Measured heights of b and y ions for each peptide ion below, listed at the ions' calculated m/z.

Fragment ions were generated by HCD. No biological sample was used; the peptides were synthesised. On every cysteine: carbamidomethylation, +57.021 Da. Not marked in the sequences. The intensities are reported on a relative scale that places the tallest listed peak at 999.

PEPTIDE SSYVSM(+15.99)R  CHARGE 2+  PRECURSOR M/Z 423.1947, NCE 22
175.071=462 <b2>;
175.119=69 <y1>;
336.163=683 <y5^2+>;
338.135=316 <b3>;
379.679=178 <y6^2+>;
409.186=913 <y3>;
437.203=60 <b4>;
508.255=999 <y4>;
671.318=954 <y5>;
758.350=44 <y6>

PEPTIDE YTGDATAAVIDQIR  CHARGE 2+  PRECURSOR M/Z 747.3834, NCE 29
175.119=159 <y1>;
265.118=565 <b2>;
288.203=67 <y2>;
322.140=45 <b3>;
416.262=356 <y3>;
437.167=342 <b4>;
493.785=9 <y9^2+>;
508.204=167 <b5>;
531.289=394 <y4>;
609.251=86 <b6>;
615.328=6 <y12^2+>;
644.373=757 <y5>;
665.852=26 <y13^2+>;
680.289=70 <b7>;
743.441=726 <y6>;
751.326=60 <b8>;
814.478=999 <y7>;
850.394=39 <b9>;
885.515=906 <y8>;
963.478=8 <b10>;
986.563=808 <y9>;
1057.600=367 <y10>;
1078.505=6 <b11>;
1172.627=124 <y11>;
1229.648=627 <y12>;
1330.696=71 <y13>

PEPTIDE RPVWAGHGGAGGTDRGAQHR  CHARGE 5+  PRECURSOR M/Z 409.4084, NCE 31
156.593=85 <y2^2+>;
175.119=356 <y1>;
254.161=465 <b2>;
312.178=229 <y2>;
314.162=65 <y8^3+>;
333.169=82 <y9^3+>;
353.230=675 <b3>;
362.702=183 <y6^2+>;
402.204=78 <b13^3+>;
402.717=76 <b7^2+>;
420.215=237 <y7^2+>;
431.228=115 <b8^2+>;
440.236=63 <y3>;
459.556=683 <y14^3+>;
459.738=361 <b9^2+>;
470.739=165 <y8^2+>;
478.563=194 <y15^3+>;
495.257=110 <b10^2+>;
499.250=360 <y9^2+>;
502.242=385 <y16^3+>;
523.768=101 <b11^2+>;
527.760=705 <y10^2+>;
535.266=91 <b17^3+>;
539.309=129 <b4>;
563.279=117 <y11^2+>;
564.268=232 <y17^3+>;
568.295=69 <y5>;
591.790=215 <y12^2+>;
610.346=51 <b5>;
620.300=999 <y13^2+>;
667.367=386 <b6>;
688.830=68 <y14^2+>;
717.341=114 <y15^2+>;
752.859=52 <y16^2+>

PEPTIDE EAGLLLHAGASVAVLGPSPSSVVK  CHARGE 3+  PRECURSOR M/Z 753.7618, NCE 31
147.113=38 <y1>;
201.087=30 <b2>;
246.181=42 <y2>;
258.108=23 <b3>;
308.687=23 <y6^2+>;
345.250=12 <y3>;
352.203=8 <y7^2+>;
371.193=58 <b4>;
400.729=202 <y8^2+>;
429.240=31 <y9^2+>;
432.282=23 <y4>;
467.261=33 <b10^2+>;
484.277=23 <b5>;
485.782=14 <y10^2+>;
510.777=68 <b11^2+>;
560.311=94 <b12^2+>;
595.830=160 <b13^2+>;
597.361=10 <b6>;
616.366=327 <y6>;
645.364=31 <b14^2+>;
703.398=85 <y7>;
734.420=53 <b7>;
800.451=625 <y8>;
805.457=69 <b8>;
857.473=999 <y9>;
862.478=30 <b9>;
933.515=64 <b10>;
970.557=318 <y10>;
1007.552=13 <b22^2+>;
1020.547=121 <b11>;
1069.625=57 <y11>;
1119.616=90 <b12>;
1140.662=46 <y12>;
1190.653=382 <b13>;
1289.721=203 <b14>;
1402.805=25 <b15>;
1459.827=27 <b16>

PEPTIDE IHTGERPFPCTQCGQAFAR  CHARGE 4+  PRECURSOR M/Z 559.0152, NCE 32
175.119=383 <y1>;
246.156=196 <y2>;
251.150=544 <b2>;
352.198=75 <b3>;
393.224=433 <y3>;
464.262=999 <y4>;
469.746=484 <b8^2+>;
518.272=77 <b9^2+>;
592.320=371 <y5>;
598.287=199 <b10^2+>;
614.279=111 <b16^3+>;
648.811=240 <b11^2+>;
649.342=650 <y6>;
707.323=65 <y18^3+>;
712.841=170 <b12^2+>;
809.372=633 <y7>;
938.484=182 <b8>

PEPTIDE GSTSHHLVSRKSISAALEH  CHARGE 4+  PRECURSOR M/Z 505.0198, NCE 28
145.061=151 <b2>;
156.077=578 <y1>;
235.124=24 <y4^2+>;
270.642=13 <y5^2+>;
285.119=88 <y2>;
304.133=17 <b6^2+>;
314.158=37 <y6^2+>;
360.675=53 <b7^2+>;
398.203=90 <y3>;
433.246=9 <y12^3+>;
464.257=47 <b13^3+>;
469.241=275 <y4>;
470.940=55 <y13^3+>;
478.264=38 <y9^2+>;
493.267=60 <b14^3+>;
516.627=130 <y14^3+>;
540.278=90 <y5>;
540.625=67 <b16^3+>;
556.315=13 <y10^2+>;
562.313=270 <y15^3+>;
578.320=45 <b17^3+>;
591.324=449 <y16^3+>;
595.823=14 <b11^2+>;
599.831=111 <y11^2+>;
607.258=58 <b6>;
621.334=41 <b18^3+>;
625.006=999 <y17^3+>;
627.310=111 <y6>;
639.339=29 <b12^2+>;
649.365=217 <y12^2+>;
654.017=40 <y18^3+>;
695.881=41 <b13^2+>;
705.907=127 <y13^2+>;
720.342=16 <b7>;
739.397=13 <b14^2+>;
740.394=16 <y7>;
774.436=148 <y14^2+>;
810.434=87 <b16^2+>;
827.426=14 <y8>;
866.976=34 <b17^2+>

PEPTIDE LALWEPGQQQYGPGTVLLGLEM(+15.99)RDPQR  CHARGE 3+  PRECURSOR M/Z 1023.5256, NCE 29
175.119=23 <y1>;
185.128=31 <b2>;
298.213=41 <b3>;
400.230=78 <y3>;
484.292=28 <b4>;
613.334=44 <b5>;
849.454=24 <y15^2+>;
877.965=35 <y16^2+>;
959.496=46 <y17^2+>;
1023.525=999 <y18^2+>;
1023.526=999 <b9>;
1087.555=22 <y19^2+>;
1180.095=18 <y21^2+>;
1228.621=322 <y22^2+>;
1293.142=53 <y23^2+>;
1386.182=16 <y24^2+>

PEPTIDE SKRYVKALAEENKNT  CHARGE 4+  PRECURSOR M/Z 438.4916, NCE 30
120.066=429 <y1>;
216.134=48 <b2>;
234.108=70 <y2>;
278.505=49 <b7^3+>;
316.199=128 <b8^3+>;
317.687=94 <b5^2+>;
339.878=106 <b9^3+>;
362.203=245 <y3>;
372.235=67 <b3>;
381.735=338 <b6^2+>;
382.893=300 <b10^3+>;
417.253=676 <b7^2+>;
425.907=71 <b11^3+>;
473.795=829 <b8^2+>;
476.246=548 <y4>;
506.619=68 <b13^3+>;
509.314=999 <b9^2+>;
535.299=80 <b4>;
573.835=735 <b10^2+>;
605.289=216 <y5>;
634.367=283 <b5>;
638.356=207 <b11^2+>;
695.378=143 <b12^2+>;
734.332=88 <y6>;
759.425=123 <b13^2+>;
762.462=224 <b6>;
833.499=204 <b7>;
946.583=61 <b8>

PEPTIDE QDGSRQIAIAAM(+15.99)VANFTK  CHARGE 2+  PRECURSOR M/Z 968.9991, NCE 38
147.113=114 <y1>;
248.160=303 <y2>;
395.229=252 <y3>;
485.259=96 <b9^2+>;
509.272=103 <y4>;
520.778=246 <b10^2+>;
556.296=103 <b11^2+>;
580.309=88 <y5>;
847.456=112 <y16^2+>;
856.427=118 <b8>;
969.511=999 <b9>;
1040.548=103 <b10>;
1111.585=88 <b11>;
1265.692=84 <y12>

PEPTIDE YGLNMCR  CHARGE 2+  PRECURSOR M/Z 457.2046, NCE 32
175.119=163 <y1>;
221.092=250 <b2>;
334.176=25 <b3>;
335.150=105 <y2>;
347.162=8 <y5^2+>;
466.190=242 <y3>;
580.233=679 <y4>;
693.317=340 <y5>;
750.339=999 <y6>